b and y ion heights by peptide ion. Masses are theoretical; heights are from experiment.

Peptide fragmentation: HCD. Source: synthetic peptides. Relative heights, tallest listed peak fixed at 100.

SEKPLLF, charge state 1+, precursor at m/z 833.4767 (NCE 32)
[166.086]=7 [y1]
[217.082]=5 [b2]
[279.170]=43 [y2]
[345.177]=11 [b3]
[392.254]=4 [y3]
[442.230]=12 [b4]
[489.307]=100 [y4]
[555.314]=23 [b5]
[617.402]=25 [y5]
[668.398]=43 [b6]

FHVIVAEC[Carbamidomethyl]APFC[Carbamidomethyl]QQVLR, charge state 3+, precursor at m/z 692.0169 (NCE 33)
[175.119]=19 [y1]
[285.135]=23 [b2]
[288.203]=13 [y2]
[334.200]=2 [b6(2+)]
[384.203]=34 [b3]
[387.271]=9 [y3]
[398.721]=5 [b7(2+)]
[402.213]=4 [y6(2+)]
[475.747]=3 [y7(2+)]
[478.737]=1 [b8(2+)]
[497.287]=24 [b4]
[515.330]=9 [y4]
[524.274]=63 [y8(2+)]
[559.792]=7 [y9(2+)]
[596.355]=32 [b5]
[643.389]=18 [y5]
[667.393]=29 [b6]
[796.435]=23 [b7]
[803.419]=41 [y6]
[950.488]=27 [y7]
[956.466]=10 [b8]
[1027.503]=11 [b9]
[1047.540]=100 [y8]
[1118.578]=7 [y9]
[1271.624]=1 [b11]
[1278.608]=2 [y10]

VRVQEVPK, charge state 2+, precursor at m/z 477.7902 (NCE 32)
[147.113]=14 [y1]
[242.156]=1 [b4(2+)]
[244.166]=94 [y2]
[256.177]=3 [b2]
[306.677]=8 [b5(2+)]
[343.234]=6 [y3]
[356.211]=2 [b6(2+)]
[483.304]=7 [b4]
[612.346]=97 [b5]
[699.404]=1 [y6]
[711.415]=100 [b6]

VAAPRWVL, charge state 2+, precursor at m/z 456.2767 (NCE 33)
[132.102]=14 [y1]
[171.113]=75 [b2]
[231.170]=2 [y2]
[242.150]=7 [b3]
[335.705]=7 [y5(2+)]
[371.224]=1 [y6(2+)]
[495.304]=5 [b5]
[573.351]=6 [y4]
[670.404]=91 [y5]
[681.383]=15 [b6]
[741.441]=100 [y6]
[780.452]=8 [b7]
[812.478]=92 [y7]

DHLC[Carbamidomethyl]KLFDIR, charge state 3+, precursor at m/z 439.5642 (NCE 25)
[175.119]=8 [y1]
[253.093]=54 [b2]
[275.653]=2 [y4(2+)]
[288.203]=100 [y2]
[327.655]=6 [b5(2+)]
[332.195]=9 [y5(2+)]
[366.177]=21 [b3]
[384.197]=26 [b6(2+)]
[396.242]=2 [y6(2+)]
[403.230]=26 [y3]
[457.731]=8 [b7(2+)]
[476.258]=21 [y7(2+)]
[515.245]=35 [b8(2+)]
[526.208]=17 [b4]
[532.800]=41 [y8(2+)]
[550.298]=75 [y4]
[654.303]=19 [b5]
[663.382]=25 [y5]
[791.477]=8 [y6]

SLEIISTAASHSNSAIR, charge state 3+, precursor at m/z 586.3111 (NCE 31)
[175.119]=18 [y1]
[201.123]=91 [b2]
[288.203]=10 [y2]
[330.166]=63 [b3]
[359.240]=4 [y3]
[392.707]=9 [y7(2+)]
[436.223]=11 [y8(2+)]
[443.250]=17 [b4]
[446.272]=5 [y4]
[471.741]=15 [y9(2+)]
[507.260]=22 [y10(2+)]
[556.334]=2 [b5]
[557.784]=32 [y11(2+)]
[560.315]=10 [y5]
[601.300]=100 [y12(2+)]
[647.347]=32 [y6]
[657.842]=76 [y13(2+)]
[714.384]=29 [y14(2+)]
[735.365]=3 [b15(2+)]
[778.905]=37 [y15(2+)]
[784.406]=27 [y7]
[871.438]=36 [y8]
[942.475]=33 [y9]
[1013.512]=20 [y10]
[1114.560]=10 [y11]
[1201.592]=20 [y12]
[1314.676]=4 [y13]

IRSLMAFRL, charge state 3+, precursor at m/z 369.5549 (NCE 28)
[132.102]=2 [y1]
[253.658]=2 [y4(2+)]
[270.192]=5 [b2]
[288.203]=5 [y2]
[357.224]=23 [b3]
[435.271]=40 [y3]
[470.309]=76 [b4]
[497.287]=4 [y8(2+)]
[506.309]=100 [y4]
[601.349]=19 [b5]
[637.349]=16 [y5]
[672.386]=2 [b6]

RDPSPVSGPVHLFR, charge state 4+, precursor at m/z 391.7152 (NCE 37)
[175.119]=24 [y1]
[228.614]=2 [b4(2+)]
[272.135]=75 [b2]
[277.140]=1 [b5(2+)]
[286.669]=34 [y4(2+)]
[322.187]=21 [y2]
[336.203]=3 [y5(2+)]
[369.188]=21 [b3]
[370.190]=3 [b7(2+)]
[384.729]=16 [y6(2+)]
[413.240]=18 [y7(2+)]
[435.271]=39 [y3]
[456.220]=100 [b4]
[456.756]=14 [y8(2+)]
[506.290]=2 [y9(2+)]
[572.330]=68 [y4]
[652.341]=1 [b6]
[671.399]=23 [y5]
[768.452]=12 [y6]
[825.473]=10 [y7]
[912.505]=24 [y8]
[1011.573]=4 [y9]

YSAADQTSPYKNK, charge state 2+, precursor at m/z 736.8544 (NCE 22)
[147.113]=24 [y1]
[251.103]=14 [b2]
[261.156]=43 [y2]
[322.140]=15 [b3]
[389.251]=8 [y3]
[393.177]=9 [b4]
[508.204]=54 [b5]
[576.288]=38 [y10(2+)]
[611.807]=100 [y11(2+)]
[636.262]=14 [b6]
[649.367]=52 [y5]
[655.323]=48 [y12(2+)]
[824.342]=18 [b8]
[837.446]=34 [y7]
[965.505]=48 [y8]
[1080.532]=29 [y9]
[1151.569]=5 [y10]
[1212.553]=18 [b11]
[1326.596]=9 [b12]